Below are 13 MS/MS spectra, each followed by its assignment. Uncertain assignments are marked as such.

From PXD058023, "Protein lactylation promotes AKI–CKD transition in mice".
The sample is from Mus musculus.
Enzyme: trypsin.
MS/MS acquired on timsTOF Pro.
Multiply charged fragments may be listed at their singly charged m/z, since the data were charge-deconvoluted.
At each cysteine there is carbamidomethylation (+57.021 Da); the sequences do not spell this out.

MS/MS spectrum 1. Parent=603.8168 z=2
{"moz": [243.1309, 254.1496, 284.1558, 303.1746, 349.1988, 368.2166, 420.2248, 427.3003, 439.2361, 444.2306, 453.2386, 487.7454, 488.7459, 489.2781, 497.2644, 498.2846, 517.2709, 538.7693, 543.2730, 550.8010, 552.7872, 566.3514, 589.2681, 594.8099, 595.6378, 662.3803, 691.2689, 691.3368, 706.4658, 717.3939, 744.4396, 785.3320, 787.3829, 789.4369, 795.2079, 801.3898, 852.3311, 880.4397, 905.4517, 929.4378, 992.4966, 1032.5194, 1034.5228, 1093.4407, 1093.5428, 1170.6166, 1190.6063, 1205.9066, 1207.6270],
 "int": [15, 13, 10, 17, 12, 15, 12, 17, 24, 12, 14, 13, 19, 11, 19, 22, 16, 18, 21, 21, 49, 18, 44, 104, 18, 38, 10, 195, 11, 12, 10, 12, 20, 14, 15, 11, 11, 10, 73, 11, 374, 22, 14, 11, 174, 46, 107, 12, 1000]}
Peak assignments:
284.1558	b3-18
303.1746	y2
444.2306	y7-18^2
453.2386	y7^2
487.7454	y8-18^2
489.2781	y4
498.2846	b4-18
538.7693	y9-17^2
594.8099	precursor-18^2
691.3368	y6
787.3829	b7-18
905.4517	y7
992.4966	y8
1032.5194	b9
1093.5428	y9
Proposed peptide: ITSK(+86.04)SDSVQR [high, 90%]
Mods: hydroxyisobutyrylation on K4 | Formula: C49H87N15O20 | Protein match: Endoplasmic reticulum aminopeptidase 1 (Erap1, Q9EQH2) | Species: Mus musculus | Neutral mass: 1205.619 Da

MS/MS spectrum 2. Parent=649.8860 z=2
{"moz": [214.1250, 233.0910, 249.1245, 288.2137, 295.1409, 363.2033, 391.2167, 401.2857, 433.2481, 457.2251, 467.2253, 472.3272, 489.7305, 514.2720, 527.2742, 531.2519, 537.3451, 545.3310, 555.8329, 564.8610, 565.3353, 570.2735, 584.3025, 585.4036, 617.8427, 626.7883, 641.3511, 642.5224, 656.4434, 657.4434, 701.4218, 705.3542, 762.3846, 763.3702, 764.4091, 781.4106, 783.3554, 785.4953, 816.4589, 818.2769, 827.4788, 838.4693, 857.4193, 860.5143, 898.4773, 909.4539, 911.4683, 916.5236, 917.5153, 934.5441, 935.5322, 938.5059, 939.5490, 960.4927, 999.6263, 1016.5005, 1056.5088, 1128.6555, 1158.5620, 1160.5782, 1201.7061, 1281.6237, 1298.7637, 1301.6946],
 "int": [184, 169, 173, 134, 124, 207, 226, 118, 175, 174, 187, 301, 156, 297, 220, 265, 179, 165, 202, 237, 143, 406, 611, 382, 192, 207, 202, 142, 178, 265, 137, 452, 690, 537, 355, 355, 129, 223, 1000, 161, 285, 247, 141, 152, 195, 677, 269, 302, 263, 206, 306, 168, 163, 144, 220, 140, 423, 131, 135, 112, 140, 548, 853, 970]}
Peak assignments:
401.2857	y3
472.3272	y4
555.8329	y9-18^2
585.4036	y5
656.4434	y6
785.4953	y7
898.4773	b8
999.6263	y8
1128.6555	y9
1298.7637	precursor
Proposed peptide: VAEK(+86.04)EALALLR [low, 40%]
Neutral mass: 1297.757 Da

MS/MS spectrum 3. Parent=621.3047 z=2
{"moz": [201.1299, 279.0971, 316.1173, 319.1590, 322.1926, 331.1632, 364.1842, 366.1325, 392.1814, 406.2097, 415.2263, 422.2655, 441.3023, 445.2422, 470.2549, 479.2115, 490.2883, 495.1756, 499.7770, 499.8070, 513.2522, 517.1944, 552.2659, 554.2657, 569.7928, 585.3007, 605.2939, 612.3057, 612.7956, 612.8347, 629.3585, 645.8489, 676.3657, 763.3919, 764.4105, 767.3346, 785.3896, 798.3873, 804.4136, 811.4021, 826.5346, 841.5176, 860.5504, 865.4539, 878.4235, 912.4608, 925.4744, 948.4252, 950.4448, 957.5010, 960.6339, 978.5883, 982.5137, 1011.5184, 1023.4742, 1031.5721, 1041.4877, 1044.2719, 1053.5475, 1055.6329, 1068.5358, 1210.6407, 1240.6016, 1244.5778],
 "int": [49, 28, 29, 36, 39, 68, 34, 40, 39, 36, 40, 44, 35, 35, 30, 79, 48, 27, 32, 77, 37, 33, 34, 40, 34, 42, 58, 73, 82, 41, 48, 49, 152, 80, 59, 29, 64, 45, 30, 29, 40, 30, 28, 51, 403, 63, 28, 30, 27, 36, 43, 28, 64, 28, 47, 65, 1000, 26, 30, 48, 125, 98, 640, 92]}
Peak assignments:
279.0971	internal YD
364.1842	b3
392.1814	internal LYD
479.2115	b4
490.2883	y3
612.3057	precursor-18^2
612.7956	precursor-17^2
676.3657	y4
763.3919	y5
878.4235	y6
1023.4742	y7-18
1041.4877	y7
Proposed peptide: SLYDSWK(+86.04)EK [moderate, 75%] or SLYDSWKEK(+86.04) [very low, 10%]
Localization is not certain.
Protein match: Glutamate carboxypeptidase 2 (Folh1, O35409) | Species: Mus musculus | Neutral mass: 1240.595 Da

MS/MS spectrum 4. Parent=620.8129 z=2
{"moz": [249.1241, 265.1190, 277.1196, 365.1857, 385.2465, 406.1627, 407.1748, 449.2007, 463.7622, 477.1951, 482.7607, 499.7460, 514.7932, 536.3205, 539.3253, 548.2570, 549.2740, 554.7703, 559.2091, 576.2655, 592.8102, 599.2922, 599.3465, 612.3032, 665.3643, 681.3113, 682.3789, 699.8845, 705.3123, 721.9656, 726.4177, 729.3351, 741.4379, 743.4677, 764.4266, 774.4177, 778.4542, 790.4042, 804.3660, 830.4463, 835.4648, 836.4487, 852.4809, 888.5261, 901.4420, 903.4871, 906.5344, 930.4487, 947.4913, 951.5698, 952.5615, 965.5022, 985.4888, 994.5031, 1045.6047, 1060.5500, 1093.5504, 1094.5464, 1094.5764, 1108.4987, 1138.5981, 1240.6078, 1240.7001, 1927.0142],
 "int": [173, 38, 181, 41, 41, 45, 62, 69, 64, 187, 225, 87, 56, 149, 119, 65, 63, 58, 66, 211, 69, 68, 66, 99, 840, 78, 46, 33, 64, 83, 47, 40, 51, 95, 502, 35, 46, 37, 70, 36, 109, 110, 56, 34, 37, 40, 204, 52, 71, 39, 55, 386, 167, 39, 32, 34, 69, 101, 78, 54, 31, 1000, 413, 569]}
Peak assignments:
249.1241	a2
277.1196	b2
406.1627	b3
449.2007	a4
477.1951	b4
482.7607	y7^2
536.3205	y3
576.2655	b5
612.3032	precursor-17^2
665.3643	y4
705.3123	b6
764.4266	y5
835.4648	y6
901.4420	b7-18
947.4913	y7-17
1093.5504	y8
Proposed peptide: FEEAVEK(+86.04)FR [high, 85%]
Mods: hydroxyisobutyrylation on K7 | Formula: C57H85N13O18 | Protein match: Coatomer subunit alpha (Copa, Q8CIE6) | Species: Mus musculus | Neutral mass: 1239.611 Da

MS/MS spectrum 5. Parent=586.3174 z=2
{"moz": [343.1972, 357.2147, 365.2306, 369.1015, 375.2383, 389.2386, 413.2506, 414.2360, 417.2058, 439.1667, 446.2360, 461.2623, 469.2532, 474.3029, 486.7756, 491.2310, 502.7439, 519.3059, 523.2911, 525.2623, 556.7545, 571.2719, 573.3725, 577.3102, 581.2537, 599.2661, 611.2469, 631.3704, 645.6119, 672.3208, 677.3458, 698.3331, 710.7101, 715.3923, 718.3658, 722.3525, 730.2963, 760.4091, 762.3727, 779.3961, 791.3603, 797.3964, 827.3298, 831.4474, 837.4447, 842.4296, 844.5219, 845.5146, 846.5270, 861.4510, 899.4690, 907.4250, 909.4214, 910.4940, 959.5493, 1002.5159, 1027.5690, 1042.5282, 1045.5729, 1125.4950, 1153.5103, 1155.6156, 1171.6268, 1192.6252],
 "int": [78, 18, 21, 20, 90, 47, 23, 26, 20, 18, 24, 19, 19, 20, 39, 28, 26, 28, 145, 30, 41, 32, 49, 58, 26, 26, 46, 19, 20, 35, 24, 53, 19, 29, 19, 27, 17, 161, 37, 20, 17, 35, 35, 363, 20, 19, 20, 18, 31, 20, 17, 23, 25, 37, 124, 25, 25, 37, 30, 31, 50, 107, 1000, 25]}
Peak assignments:
375.2383	y3
474.3029	y4
571.2719	a5
573.3725	y5
577.3102	precursor-18^2
581.2537	b5-18
599.2661	b5
698.3331	b6
779.3961	b7-18
797.3964	b7
844.5219	y7
910.4940	b8
959.5493	y8
1171.6268	precursor
Proposed peptide: DPDGK(+86.04)VVLSR [high, 90%]
Mods: hydroxyisobutyrylation on K5 | Formula: C50H86N14O18 | Protein match: Transmembrane emp24 domain-containing protein 4 (Tmed4, Q8R1V4) | Species: Mus musculus | Neutral mass: 1170.620 Da

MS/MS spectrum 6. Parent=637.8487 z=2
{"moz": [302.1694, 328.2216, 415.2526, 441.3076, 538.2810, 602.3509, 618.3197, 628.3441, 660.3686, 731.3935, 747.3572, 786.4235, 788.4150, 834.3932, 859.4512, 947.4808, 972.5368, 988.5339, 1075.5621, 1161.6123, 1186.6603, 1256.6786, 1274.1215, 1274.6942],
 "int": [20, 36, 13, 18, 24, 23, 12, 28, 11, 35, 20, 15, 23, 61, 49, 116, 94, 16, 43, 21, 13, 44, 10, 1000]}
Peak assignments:
328.2216	b2
441.3076	b3
618.3197	y6
747.3572	y7
786.4235	b6
834.3932	y8
947.4808	y9
1161.6123	y10
1274.6942	precursor
Proposed peptide: LK(+86.04)LSEELSGGR [low, 60%]
Neutral mass: 1273.683 Da

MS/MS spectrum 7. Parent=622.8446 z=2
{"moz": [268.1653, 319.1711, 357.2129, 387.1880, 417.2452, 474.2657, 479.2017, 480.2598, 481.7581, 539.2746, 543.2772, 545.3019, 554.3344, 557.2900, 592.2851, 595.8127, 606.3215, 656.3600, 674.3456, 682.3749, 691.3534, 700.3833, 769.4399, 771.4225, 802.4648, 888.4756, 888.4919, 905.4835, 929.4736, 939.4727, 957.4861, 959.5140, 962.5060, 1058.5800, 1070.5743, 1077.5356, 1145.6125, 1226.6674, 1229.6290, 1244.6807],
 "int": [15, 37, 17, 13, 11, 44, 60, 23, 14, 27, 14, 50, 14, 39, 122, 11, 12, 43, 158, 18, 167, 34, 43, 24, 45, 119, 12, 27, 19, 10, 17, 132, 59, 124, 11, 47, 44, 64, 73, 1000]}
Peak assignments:
268.1653	b3-18
357.2129	b4
417.2452	y3
474.2657	y4
480.2598	y8^2
545.3019	y5
674.3456	y6
682.3749	b6-18
700.3833	b6
771.4225	b7
888.4756	y7
939.4727	b9-18
957.4861	b9
959.5140	y8
1058.5800	y9
1070.5743	b10
1145.6125	y10
1244.6807	precursor
Proposed peptide: VSVAK(+86.04)EAGELR [high, 90%]
Mods: hydroxyisobutyrylation on K5 | Formula: C53H93N15O19 | Protein match: Rootletin (Crocc, Q8CJ40) | Species: Mus musculus | Neutral mass: 1243.675 Da

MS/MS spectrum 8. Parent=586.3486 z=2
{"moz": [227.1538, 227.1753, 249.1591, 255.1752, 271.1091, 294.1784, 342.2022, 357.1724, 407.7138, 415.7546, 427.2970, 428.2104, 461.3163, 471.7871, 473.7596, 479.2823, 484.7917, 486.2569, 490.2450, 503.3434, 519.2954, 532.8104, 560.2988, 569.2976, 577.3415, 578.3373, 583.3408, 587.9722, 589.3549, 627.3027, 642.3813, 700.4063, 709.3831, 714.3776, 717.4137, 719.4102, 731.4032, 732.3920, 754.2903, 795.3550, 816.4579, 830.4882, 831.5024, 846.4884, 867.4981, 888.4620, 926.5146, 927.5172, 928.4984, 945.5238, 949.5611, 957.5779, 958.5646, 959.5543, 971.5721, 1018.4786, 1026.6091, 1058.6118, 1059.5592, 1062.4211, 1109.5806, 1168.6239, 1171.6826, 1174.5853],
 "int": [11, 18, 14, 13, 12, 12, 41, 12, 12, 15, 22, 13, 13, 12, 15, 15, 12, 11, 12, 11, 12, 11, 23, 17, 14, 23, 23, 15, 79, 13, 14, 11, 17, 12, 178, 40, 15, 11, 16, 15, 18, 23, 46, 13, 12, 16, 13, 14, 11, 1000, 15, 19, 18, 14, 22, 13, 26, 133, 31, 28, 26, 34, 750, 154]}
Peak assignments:
227.1753	b2
342.2022	b3
415.7546	y6^2
577.3415	precursor-18^2
583.3408	b5
589.3549	y4
717.4137	y5
830.4882	y6
926.5146	b7
927.5172	y7-18
928.4984	y7-17
945.5238	y7
1058.6118	y8
Proposed peptide: IIDIQEK(+86.04)VK [moderate, 80%] or IIDIQEKVK(+86.04) [very low, 10%]
Localization is not certain.
Protein match: Nucleoprotein TPR (Tpr, F6ZDS4) | Species: Mus musculus | Neutral mass: 1170.683 Da

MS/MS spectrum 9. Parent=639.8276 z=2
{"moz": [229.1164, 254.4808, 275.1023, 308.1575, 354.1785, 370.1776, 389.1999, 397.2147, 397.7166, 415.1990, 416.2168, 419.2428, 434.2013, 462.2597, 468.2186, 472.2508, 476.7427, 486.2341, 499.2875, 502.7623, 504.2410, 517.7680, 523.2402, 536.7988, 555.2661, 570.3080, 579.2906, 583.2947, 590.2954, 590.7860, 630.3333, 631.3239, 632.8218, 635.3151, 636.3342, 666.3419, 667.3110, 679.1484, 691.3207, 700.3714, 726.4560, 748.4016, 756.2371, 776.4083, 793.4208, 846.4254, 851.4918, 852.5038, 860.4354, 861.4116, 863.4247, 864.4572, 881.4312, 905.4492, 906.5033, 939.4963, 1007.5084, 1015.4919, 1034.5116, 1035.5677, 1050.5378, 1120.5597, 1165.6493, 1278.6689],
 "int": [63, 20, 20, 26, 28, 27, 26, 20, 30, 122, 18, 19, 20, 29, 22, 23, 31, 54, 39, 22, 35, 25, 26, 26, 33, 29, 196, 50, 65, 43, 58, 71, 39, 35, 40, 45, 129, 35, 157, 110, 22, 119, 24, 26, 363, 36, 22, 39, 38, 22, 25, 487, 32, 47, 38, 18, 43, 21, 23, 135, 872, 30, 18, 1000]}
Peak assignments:
229.1164	b2
397.2147	y5^2
415.1990	b3
468.2186	b4-18
486.2341	b4
579.2906	y4
590.2954	y8^2
631.3239	precursor-17^2
700.3714	b5
793.4208	y5
864.4572	y6
1050.5378	y7
Proposed peptide: VEWAK(+86.04)FQER [high, 90%]
Mods: hydroxyisobutyrylation on K5 | Formula: C59H87N15O17 | Protein match: Splicing factor 3A subunit 1 (Sf3a1, Q8K4Z5) | Species: Mus musculus | Neutral mass: 1277.641 Da

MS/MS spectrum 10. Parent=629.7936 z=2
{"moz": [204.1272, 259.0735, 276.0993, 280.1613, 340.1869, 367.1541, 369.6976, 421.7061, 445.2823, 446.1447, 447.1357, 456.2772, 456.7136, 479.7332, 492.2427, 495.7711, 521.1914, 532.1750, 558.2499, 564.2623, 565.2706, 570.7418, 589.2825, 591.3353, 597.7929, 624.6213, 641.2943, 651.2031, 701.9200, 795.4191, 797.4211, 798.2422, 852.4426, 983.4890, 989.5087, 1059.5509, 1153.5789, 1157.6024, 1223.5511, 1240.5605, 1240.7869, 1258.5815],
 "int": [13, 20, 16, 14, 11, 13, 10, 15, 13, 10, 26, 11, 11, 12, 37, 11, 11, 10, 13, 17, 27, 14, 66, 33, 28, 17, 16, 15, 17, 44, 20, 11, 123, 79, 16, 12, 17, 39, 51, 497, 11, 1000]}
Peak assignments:
259.0735	b2-17
276.0993	b2
446.1447	b4-18
447.1357	b4-17
492.2427	y8^2
521.1914	b5
591.3353	y4
597.7929	precursor-64^2
795.4191	y6
852.4426	y7
983.4890	y8
1258.5815	precursor
Proposed peptide: QM(+15.99)MGGFK(+86.04)ETK [moderate, 70%] or QM(+15.99)MGGFKETK(+86.04) [very low, 20%]
Localization is not certain.
Protein match: Protein kinase C and casein kinase substrate in neurons protein 2 (Pacsin2, Q9WVE8) | Species: Mus musculus | Neutral mass: 1257.573 Da

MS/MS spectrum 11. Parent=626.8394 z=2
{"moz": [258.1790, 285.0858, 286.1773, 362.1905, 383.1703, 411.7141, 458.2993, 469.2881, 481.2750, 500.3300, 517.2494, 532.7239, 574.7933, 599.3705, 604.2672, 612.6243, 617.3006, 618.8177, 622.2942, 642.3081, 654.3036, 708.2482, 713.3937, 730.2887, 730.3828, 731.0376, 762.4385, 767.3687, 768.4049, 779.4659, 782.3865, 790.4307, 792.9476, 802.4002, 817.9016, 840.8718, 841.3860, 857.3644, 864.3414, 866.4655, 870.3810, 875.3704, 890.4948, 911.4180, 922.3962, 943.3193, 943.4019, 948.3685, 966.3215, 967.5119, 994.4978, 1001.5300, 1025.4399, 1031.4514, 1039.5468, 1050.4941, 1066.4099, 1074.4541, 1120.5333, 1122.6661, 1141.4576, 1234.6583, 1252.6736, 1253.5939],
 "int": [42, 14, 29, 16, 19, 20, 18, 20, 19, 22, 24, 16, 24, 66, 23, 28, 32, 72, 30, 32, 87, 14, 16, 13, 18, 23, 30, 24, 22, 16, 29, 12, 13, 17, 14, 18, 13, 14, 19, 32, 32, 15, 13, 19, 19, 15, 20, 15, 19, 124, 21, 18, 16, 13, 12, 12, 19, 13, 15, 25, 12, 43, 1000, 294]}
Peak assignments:
258.1790	a2
286.1773	b2
599.3705	b5
654.3036	y5
762.4385	b6
866.4655	y7
890.4948	b7
967.5119	y8
1252.6736	precursor
Proposed peptide: K(+86.04)ATVLYQGMR [high, 90%]
Mods: hydroxyisobutyrylation on K1 | Formula: C55H93N15O16S | Neutral mass: 1251.664 Da

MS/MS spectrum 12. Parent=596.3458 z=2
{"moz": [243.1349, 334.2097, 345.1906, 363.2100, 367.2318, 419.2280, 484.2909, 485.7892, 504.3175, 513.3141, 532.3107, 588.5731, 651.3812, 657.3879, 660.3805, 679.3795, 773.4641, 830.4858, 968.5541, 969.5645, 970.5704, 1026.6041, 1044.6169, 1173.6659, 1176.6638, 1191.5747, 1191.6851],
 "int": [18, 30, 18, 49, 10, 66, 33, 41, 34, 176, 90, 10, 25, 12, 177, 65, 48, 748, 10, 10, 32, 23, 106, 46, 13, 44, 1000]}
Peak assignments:
334.2097	a2
419.2280	b3
504.3175	a4
513.3141	y5
532.3107	b4
651.3812	a5
660.3805	y6
679.3795	b5
773.4641	y7
830.4858	y8
1044.6169	y9
1191.6851	precursor
Proposed peptide: FK(+86.04)GLFPAGIR [high, 90%]
Mods: hydroxyisobutyrylation on K2 | Formula: C58H90N14O13 | Protein match: Mitochondrial dicarboxylate carrier (Slc25a10, Q9QZD8) | Species: Mus musculus | Neutral mass: 1190.677 Da

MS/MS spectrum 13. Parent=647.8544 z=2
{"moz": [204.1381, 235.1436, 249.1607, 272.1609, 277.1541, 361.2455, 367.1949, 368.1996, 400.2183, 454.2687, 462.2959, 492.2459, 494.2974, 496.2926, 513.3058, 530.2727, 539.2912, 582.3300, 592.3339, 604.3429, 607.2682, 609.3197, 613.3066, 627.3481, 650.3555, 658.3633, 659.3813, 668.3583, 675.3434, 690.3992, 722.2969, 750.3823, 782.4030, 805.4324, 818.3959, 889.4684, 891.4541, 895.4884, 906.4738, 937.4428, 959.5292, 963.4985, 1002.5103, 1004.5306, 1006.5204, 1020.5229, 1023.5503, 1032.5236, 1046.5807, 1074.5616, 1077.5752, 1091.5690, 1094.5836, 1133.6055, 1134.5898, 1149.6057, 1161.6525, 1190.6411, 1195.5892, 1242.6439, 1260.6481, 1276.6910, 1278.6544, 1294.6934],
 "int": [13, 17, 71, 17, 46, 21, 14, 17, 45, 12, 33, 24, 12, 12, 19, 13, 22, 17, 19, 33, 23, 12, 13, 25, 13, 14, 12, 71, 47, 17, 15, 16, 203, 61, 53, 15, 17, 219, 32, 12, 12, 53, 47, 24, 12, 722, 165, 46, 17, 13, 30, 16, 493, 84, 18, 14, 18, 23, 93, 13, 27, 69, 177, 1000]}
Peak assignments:
204.1381	y2
272.1609	b3
367.1949	y3
400.2183	b4
513.3058	b5
539.2912	y9-17^2
604.3429	y10^2
627.3481	b6
650.3555	y5-18
668.3583	y5
782.4030	y6
895.4884	y7
1006.5204	y8-17
1023.5503	y8
1074.5616	b9-17
1077.5752	y9-17
1091.5690	b9
1094.5836	y9
1190.6411	y10-17
1294.6934	precursor
Proposed peptide: SIAQLNSK(+86.04)YGK [high, 85%]
Mods: hydroxyisobutyrylation on K8 | Formula: C57H95N15O19 | Protein match: Neprilysin (Mme, Q61391) | Species: Mus musculus | Neutral mass: 1293.694 Da